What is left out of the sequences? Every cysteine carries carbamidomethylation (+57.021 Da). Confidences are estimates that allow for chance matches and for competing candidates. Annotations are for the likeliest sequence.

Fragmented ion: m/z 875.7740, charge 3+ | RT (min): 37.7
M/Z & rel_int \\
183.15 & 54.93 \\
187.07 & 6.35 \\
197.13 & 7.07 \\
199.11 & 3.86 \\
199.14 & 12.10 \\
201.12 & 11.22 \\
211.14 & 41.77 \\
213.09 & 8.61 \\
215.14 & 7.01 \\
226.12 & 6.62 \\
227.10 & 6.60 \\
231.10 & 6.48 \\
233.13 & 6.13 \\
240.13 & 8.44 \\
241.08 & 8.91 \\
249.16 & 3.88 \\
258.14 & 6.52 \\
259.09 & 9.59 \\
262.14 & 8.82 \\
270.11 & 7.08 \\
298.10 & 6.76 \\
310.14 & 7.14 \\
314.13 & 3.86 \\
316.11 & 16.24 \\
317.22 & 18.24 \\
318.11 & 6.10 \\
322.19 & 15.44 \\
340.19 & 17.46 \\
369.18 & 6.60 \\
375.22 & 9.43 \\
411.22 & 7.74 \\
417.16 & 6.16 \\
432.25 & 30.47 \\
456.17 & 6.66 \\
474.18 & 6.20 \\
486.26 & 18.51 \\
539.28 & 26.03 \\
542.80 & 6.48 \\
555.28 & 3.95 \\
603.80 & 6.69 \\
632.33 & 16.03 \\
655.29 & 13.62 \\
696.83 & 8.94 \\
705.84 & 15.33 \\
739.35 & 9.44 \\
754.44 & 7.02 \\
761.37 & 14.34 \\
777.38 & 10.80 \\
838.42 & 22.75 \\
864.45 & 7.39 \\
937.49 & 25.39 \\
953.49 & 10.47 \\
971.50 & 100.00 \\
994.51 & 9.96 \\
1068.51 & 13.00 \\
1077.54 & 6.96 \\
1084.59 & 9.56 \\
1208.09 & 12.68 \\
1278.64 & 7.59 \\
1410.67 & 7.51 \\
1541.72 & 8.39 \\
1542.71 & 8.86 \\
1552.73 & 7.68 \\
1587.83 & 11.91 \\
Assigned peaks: 317.22 (y(3)); 432.25 (y(4)); 632.33 (y(6)); 761.37 (y(7)); 971.50 (y(9)); 486.26 (y(9)^2+); 1084.59 (y(10)); 542.80 (y(10)^2+); 739.35 (b(7)); 838.42 (b(8)); 937.49 (b(9)); 994.51 (b(10)); 1410.67 (b(14)); 705.84 (b(14)^2+); 1541.72 (b(15)); 953.49 (y(9)-H2O); 197.13 (b(2)-CH4SO); 1077.54 (b(11)-H2O); 539.28 (b(11)-H2O^2+); 603.80 (b(12)-H2O^2+); 696.83 (b(14)-H2O^2+); 233.13 (a(2)); 183.15 (internal IP-CO); 187.07 (internal EG); 199.14 (internal VV); 211.14 (internal IP); 213.09 (internal TE-H2O); 231.10 (internal TE); 240.13 (internal VGT-H2O); 241.08 (internal EE-H2O); 258.14 (internal VGT); 259.09 (internal EE); 298.10 (internal EEG-H2O); 316.11 (internal EEG); 318.11 (internal EGM); 340.19 (internal PLE); 411.22 (internal PLEA); 417.16 (internal GTEE); 655.29 (internal PLEAEN(+0.98)); 1542.71 (b(15) isotope)
Top hit: M(+15.99)LGVHGQVVGTEEGMIPLEAEN(+0.98)GIK
Probability: 90%
Runners-up: none found
Molecular formula: C112H185N29O39S2
Calculated monoisotopic mass: 2624.2826 Da
Bonds covered: 11 of 24
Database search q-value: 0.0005
Precursor neutral mass: 2624.300 Da

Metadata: The material is from Roseburia intestinalis L1-82. Sample details: strain: L1-82; genome: PRJNA30005; medium: YCFA with 0.5% acetylated galactoglucomannan; time: mid-exponential phase. The digestion used trypsin. Spectra were acquired by HCD fragmentation; the instrument was Q Exactive.